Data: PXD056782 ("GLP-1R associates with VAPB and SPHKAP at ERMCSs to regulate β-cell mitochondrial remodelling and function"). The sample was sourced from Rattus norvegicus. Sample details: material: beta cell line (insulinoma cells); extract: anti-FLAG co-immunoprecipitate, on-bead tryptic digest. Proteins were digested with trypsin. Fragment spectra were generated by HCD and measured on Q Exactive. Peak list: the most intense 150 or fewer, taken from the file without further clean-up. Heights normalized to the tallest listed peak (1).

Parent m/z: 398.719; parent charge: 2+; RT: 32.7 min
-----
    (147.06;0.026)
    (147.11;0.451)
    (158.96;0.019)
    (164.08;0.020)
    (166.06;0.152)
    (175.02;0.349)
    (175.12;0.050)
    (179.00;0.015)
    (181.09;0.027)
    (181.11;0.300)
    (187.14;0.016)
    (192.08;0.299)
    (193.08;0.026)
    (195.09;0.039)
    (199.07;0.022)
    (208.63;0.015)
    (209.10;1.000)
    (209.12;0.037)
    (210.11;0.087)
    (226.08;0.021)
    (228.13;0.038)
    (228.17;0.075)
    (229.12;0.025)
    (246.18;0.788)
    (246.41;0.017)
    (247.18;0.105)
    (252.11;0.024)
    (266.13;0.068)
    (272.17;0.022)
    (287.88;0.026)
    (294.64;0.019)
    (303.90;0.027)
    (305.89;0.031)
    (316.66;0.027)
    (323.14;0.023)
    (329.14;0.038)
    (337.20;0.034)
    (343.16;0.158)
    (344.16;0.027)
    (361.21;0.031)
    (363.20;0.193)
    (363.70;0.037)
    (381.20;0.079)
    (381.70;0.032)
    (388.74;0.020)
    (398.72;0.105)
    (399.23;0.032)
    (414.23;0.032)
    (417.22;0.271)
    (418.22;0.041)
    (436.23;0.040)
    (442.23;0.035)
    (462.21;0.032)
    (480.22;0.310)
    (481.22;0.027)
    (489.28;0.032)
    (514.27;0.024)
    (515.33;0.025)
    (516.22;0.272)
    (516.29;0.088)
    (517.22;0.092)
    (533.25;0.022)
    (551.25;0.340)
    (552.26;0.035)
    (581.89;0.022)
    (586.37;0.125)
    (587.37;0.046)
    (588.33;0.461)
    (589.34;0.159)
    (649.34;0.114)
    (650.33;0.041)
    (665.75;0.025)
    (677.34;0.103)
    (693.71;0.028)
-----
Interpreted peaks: y1 at 147.11, y2 at 246.18, y3 at 361.21, y6 at 588.33, y7 2+ at 363.20, b2 at 209.10, b3 at 266.13, b4 at 323.14, b5 at 436.23, b6 at 551.25, b7 at 650.33, y2-H2O at 228.17, b6-H2O at 533.25, b7-H2O 2+ at 316.66, a2 at 181.11, prec 2+ at 398.72, int HG at 195.09, int GGI at 228.13, int ID at 229.12, int HGG at 252.11, int GGID at 343.16, b2 M+1 at 210.11, y2 M+1 at 247.18, int GGID M+1 at 344.16, y7 2+ M+1 at 363.70, b6 M+1 at 552.26, y6 M+1 at 589.34
ID: AHGGIDVK (confidence 0.99)
Modified residues: none
Molecular formula: C34H57N11O11
Calculated monoisotopic mass: 795.4239 Da
Order taken from the database: none